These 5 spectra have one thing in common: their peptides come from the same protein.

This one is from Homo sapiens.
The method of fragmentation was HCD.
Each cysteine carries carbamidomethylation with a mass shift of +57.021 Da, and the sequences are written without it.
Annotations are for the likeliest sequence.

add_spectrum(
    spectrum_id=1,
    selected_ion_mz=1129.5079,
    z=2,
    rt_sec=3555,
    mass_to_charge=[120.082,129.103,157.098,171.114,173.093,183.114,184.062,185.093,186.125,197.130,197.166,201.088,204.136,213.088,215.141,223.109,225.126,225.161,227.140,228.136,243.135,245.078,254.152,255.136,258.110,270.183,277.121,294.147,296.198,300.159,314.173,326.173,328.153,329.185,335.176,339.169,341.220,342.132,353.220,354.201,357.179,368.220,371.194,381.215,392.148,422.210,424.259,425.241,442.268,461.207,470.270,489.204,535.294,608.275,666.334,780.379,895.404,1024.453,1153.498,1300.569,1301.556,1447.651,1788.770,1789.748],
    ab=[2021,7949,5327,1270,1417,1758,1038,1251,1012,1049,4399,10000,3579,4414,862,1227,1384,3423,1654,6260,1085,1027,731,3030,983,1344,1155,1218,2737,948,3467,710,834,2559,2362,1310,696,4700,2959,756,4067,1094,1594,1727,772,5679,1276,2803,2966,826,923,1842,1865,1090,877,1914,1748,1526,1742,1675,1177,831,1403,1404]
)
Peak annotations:
- 129.103: a2
- 228.136: b3
- 422.210: y4
- 157.098: b2
- 342.132: int(PDE)
- 357.179: b4
- 204.136: y2
- 314.173: int(AEL)
- 442.268: a5
- 329.185: a4
- 335.176: y3
- 120.082: immonium F
- 780.379: y7
- 535.294: y5
- 489.204: int(PDEF)
- 895.404: y8
- 1153.498: y10
- 1300.569: y11
- 1024.453: y9
- 1788.770: y15
- 339.169: b4-H2O
- 186.125: y2-H2O
- 300.159: int(VAE)
- 470.270: b5
- 666.334: y6
- 1447.651: y12
- 392.148: int(DEF)
- 326.173: int(LPD)
Assignment: GVAELPDEFFEEDNMLSMGK
Reliability: 0.99
Alternatives: none in contention

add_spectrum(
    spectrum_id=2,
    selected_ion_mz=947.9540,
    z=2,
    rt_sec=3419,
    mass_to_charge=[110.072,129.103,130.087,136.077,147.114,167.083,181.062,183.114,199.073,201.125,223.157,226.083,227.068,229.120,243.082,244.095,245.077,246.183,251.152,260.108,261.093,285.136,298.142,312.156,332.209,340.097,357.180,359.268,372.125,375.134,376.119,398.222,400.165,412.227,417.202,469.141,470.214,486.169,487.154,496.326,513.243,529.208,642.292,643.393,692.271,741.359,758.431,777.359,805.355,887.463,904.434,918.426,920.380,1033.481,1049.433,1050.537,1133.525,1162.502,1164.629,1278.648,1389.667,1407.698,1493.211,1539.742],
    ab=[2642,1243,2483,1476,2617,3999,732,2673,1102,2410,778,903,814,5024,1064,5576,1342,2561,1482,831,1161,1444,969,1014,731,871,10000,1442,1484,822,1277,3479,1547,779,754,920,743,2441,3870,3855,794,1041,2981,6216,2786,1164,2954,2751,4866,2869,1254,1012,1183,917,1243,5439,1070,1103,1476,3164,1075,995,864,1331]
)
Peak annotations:
- 357.180: b3
- 643.393: y5
- 244.095: int(DQ)
- 1050.537: y8
- 229.120: b2
- 496.326: y4
- 398.222: int(FHI)
- 1278.648: y10
- 758.431: y6
- 887.463: y7
- 110.072: immonium H
- 147.114: y1
- 246.183: y2
- 130.087: y1-NH3
- 201.125: a2
- 400.165: int(DFH)
- 251.152: int(HI)
- 136.077: immonium Y
- 285.136: int(FH)
- 359.268: y3
- 245.077: int(ED)
- 376.119: int(MED)
- 129.103: y1-H2O
- 261.093: int(ME)
- 1389.667: y11-H2O
- 243.082: int(ME-H2O)
- 529.208: int(EDFH)
- 1407.698: y11
- 260.108: int(QM)
- 375.134: int(DQM)
- 227.068: int(ED-H2O)
- 223.157: int(HI-CO)
- 470.214: b4-H2O
Assignment: LDQMEDLYEDFHIVK
Reliability: 0.99
Alternatives: none in contention

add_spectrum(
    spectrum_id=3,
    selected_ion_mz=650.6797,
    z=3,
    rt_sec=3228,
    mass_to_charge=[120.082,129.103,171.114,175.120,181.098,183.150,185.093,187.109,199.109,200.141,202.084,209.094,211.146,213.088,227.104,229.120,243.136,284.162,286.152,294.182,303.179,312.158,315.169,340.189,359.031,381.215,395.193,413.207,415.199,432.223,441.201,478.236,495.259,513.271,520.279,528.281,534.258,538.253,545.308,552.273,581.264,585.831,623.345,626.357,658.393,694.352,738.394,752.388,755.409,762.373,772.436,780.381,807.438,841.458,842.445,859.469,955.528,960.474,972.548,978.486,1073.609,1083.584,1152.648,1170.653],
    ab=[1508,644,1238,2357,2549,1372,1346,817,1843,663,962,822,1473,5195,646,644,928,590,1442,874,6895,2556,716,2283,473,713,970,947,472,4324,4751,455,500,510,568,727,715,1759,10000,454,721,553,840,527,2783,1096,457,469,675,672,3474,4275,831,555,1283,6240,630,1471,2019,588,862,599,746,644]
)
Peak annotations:
- 545.308: y4
- 303.179: y2
- 859.469: y7
- 213.088: b2
- 441.201: b4
- 432.223: y3
- 780.381: b7
- 772.436: y6
- 658.393: y5
- 312.158: b3
- 181.098: int(PT-H2O)
- 175.120: y1
- 340.189: int(EPL)
- 972.548: y8
- 199.109: int(PT)
- 538.253: b5
- 211.146: int(PL)
- 960.474: b9-H2O
- 286.152: y2-NH3
- 183.150: int(PL-CO)
- 185.093: a2
- 842.445: y7-NH3
- 171.114: int(PT-CO)
- 202.084: int(SN)
- 413.207: a4
- 243.136: int(LE)
- 1073.609: y9
- 209.094: int(EP-H2O)
- 1152.648: y10-H2O
- 528.281: y4-NH3
- 315.169: int(LSN)
- 762.373: b7-H2O
- 227.104: int(EP)
- 229.120: int(VE)
- 1170.653: y10
- 955.528: y8-NH3
- 284.162: a3
- 978.486: b9
- 841.458: y7-H2O
- 585.831: y10 2+
- 626.357: int(PTLSNI)
- 513.271: int(PTLSN)
- 415.199: y3-NH3
- 752.388: a7
Assignment: PDVEPLEPTLSNIIEQR
Reliability: 0.99
Alternatives: none in contention

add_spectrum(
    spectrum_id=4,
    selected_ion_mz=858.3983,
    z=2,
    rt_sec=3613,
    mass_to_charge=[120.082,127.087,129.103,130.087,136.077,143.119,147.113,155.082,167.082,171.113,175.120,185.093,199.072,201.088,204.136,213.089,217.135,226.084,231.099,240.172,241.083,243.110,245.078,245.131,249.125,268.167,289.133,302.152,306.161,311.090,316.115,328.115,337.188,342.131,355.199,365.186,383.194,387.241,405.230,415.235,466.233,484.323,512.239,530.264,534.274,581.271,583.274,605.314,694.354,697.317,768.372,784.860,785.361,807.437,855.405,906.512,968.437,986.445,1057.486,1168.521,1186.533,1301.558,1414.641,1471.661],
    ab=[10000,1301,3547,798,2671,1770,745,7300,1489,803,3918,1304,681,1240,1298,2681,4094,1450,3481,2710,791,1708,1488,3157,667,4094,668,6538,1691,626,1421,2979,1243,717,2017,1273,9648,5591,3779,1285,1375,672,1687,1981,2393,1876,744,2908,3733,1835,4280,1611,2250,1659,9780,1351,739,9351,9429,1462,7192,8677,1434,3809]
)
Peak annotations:
- 120.082: immonium F
- 855.405: y7
- 383.194: int(PGID)
- 1057.486: y9
- 986.445: y8
- 1301.558: y11
- 155.082: int(PG)
- 1186.533: y10
- 302.152: b3
- 387.241: a4
- 768.372: y6
- 217.135: a2
- 268.167: int(PGI)
- 175.120: y1
- 1471.661: y13
- 405.230: y3
- 245.131: b2
- 605.314: y5
- 136.077: immonium Y
- 534.274: y4
- 785.361: y14 2+ 13C
- 530.264: b5
- 143.119: int(GI-CO)
- 306.161: y2
- 512.239: int(PGIDE)
- 784.860: y14 2+
- 245.078: int(DE)
- 1168.521: y10-H2O
- 1414.641: y12
- 316.115: int(DEA)
- 127.087: int(PG-CO)
- 415.235: b4
- 201.088: int(EA)
- 171.113: int(GI)
- 583.274: int(PGIDEA)
- 968.437: y8-H2O
- 289.133: y2-NH3
Assignment: FPGIDEAMSYAEVMR
Reliability: 0.99
Alternatives: none in contention

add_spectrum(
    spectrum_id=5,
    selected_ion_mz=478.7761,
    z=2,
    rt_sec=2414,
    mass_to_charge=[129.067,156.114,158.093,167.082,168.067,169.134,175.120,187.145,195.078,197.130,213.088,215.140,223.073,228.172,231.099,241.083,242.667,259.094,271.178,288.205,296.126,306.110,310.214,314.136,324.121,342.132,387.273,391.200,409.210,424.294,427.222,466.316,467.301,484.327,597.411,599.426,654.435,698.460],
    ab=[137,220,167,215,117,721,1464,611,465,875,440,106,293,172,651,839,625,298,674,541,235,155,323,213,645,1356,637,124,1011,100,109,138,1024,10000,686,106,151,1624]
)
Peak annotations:
- 484.327: y4
- 698.460: y6
- 175.120: y1
- 342.132: b3-H2O
- 467.301: y4-NH3
- 197.130: int(PV)
- 241.083: b2-H2O
- 169.134: int(PV-CO)
- 597.411: y5
- 271.178: y2-NH3
- 231.099: a2
- 387.273: y3
- 242.667: y4 2+
- 187.145: int(TL-CO)
- 288.205: y2
- 310.214: int(LPV)
- 259.094: b2
- 158.093: y1-NH3
- 466.316: y4-H2O
- 215.140: int(TL)
Assignment: EETLPVIR
Reliability: 0.99
Alternatives: none in contention

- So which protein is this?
  ATPase GET3 (GET3, O43681).

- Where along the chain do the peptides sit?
  PDVEPLEPTLSNIIEQR (19-35), GVAELPDEFFEEDNMLSMGK (110-129), FPGIDEAMSYAEVMR (139-153), EETLPVIR (223-230), LDQMEDLYEDFHIVK (303-317).

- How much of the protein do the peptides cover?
  They cover 22% of the protein, 75 of its 348 residues.